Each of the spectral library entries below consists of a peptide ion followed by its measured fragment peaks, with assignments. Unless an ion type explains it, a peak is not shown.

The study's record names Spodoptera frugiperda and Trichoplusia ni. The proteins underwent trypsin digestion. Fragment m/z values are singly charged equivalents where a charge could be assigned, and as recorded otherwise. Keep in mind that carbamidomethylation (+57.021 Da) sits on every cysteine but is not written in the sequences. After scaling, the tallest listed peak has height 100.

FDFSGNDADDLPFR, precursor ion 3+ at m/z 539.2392
120.0810, 31% immonium F
175.1189, 19% y1+
210.1235, 9% y3++
235.1088, 7% a2+
263.1019, 16% b2+
322.1866, 6% y2+
374.1322, 4% internal SGND
402.2164, 5% y3-NH3+
419.2405, 100% y3+
532.3254, 43% y4+
647.3493, 38% y5+
762.3806, 85% y6+
783.2943, 13% b7+
833.4066, 8% y7+
Certainty: near certain, 99%

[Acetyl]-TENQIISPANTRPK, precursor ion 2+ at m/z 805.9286
144.0643, 2% b1+
226.0820, 5% internal EN-H2O
243.1087, 12% internal NQ
244.0927, 5% internal EN
244.1656, 2% y2+
255.0968, 8% b2-H2O+
354.1396, 3% internal ENQ-H2O
356.1946, 2% internal NQI
369.1389, 2% b3-H2O+
372.1513, 8% internal ENQ
387.1507, 10% b3+
497.1974, 7% b4-H2O+
498.1827, 7% b4-NH3+
501.3121, 2% y4+
515.2103, 39% b4+
611.2708, 2% b5-NH3+
628.2947, 14% b5+
766.4283, 3% y7-NH3+
783.4474, 46% y7+
853.4571, 5% y8-NH3+
870.4792, 79% y8+
966.5349, 2% y9-NH3+
983.5642, 100% y9+
1096.6464, 32% y10+
1224.7104, 9% y11+
Certainty: near certain, 99%

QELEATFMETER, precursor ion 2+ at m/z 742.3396
175.1189, 17% y1+
215.1395, 3% internal EL-CO
230.1139, 23% a2+
240.0983, 28% b2-H2O+
241.0819, 9% b2-NH3+
243.1344, 15% internal EL
258.1081, 26% b2+
353.1815, 9% b3-H2O+
354.1647, 21% b3-NH3+
371.1913, 12% b3+
405.2100, 10% y3+
482.2264, 10% b4-H2O+
534.2531, 13% y4+
665.2941, 34% y5+
812.3611, 43% y6+
913.4091, 76% y7+
984.4457, 100% y8+
1095.4788, 14% y9-H2O+
1113.4910, 64% y9+
1226.5719, 86% y10+
1355.6187, 14% y11+
Certainty: near certain, 99%

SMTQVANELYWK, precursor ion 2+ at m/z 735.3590
129.1024, 9% y1-H2O+
136.0753, 9% immonium Y
147.1134, 18% y1+
159.0919, 28% immonium W
186.0875, 4% internal AN
191.0851, 45% a2+
212.1032, 6% internal TQ-H2O
219.0801, 37% b2+
230.1136, 37% internal TQ
244.0931, 5% internal NE
302.1168, 9% b3-H2O+
315.1290, 5% internal ANE
316.1647, 3% y2-NH3+
320.1277, 4% b3+
329.1815, 4% internal TQV
333.1930, 36% y2+
350.1518, 5% internal YW
357.1773, 9% internal NEL
428.2145, 9% internal ANEL
430.1762, 16% b4-H2O+
448.1874, 3% b4+
496.2559, 38% y3+
609.3411, 14% y4+
852.4235, 21% y6+
923.4614, 100% y7+
1022.5321, 73% y8+
1133.5652, 15% y9-NH3+
1150.5858, 17% y9+
1251.6263, 30% y10+
Certainty: near certain, 99%